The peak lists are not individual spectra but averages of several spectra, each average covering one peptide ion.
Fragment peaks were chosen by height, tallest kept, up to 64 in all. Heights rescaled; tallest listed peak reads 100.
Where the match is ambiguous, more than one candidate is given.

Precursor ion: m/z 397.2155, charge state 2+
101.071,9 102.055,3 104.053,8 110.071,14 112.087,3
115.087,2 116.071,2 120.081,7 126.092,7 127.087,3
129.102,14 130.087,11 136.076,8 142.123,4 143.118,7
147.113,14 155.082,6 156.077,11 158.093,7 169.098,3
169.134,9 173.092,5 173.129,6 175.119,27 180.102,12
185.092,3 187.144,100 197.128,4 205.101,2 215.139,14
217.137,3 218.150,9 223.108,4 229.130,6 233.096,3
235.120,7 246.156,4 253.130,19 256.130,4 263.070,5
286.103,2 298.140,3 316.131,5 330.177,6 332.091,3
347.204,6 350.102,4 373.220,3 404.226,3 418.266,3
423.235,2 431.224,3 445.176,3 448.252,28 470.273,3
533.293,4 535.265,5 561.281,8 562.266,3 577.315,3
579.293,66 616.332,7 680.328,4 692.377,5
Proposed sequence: TLMTTAR
Confidence: 99%
Modifications: none
Chemical formula: C32H60N10O11S
Monoisotopic mass: 792.4164 Da
Intensity explained: 55%
Residues whose order the peaks leave open: none
Ions assigned: [(104.053, "imm(M)"), (112.087, "imm(R-NH3)"), (155.082, "internal TA-H2O"), (158.093, "y1-NH3"), (173.092, "internal TA"), (175.119, "y1"), (187.144, "a2"), (197.128, "b2-H2O"), (205.101, "internal MT-CO"), (215.139, "b2"), (229.130, "y2-NH3"), (233.096, "internal MT"), (246.156, "y2"), (330.177, "y3-NH3"), (347.204, "y3"), (431.224, "y4-NH3"), (448.252, "y4"), (561.281, "y5-H2O"), (562.266, "y5-NH3"), (579.293, "y5"), (692.377, "y6")]

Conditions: Origin (species): Escherichia coli. Fragmentation was carried out by HCD.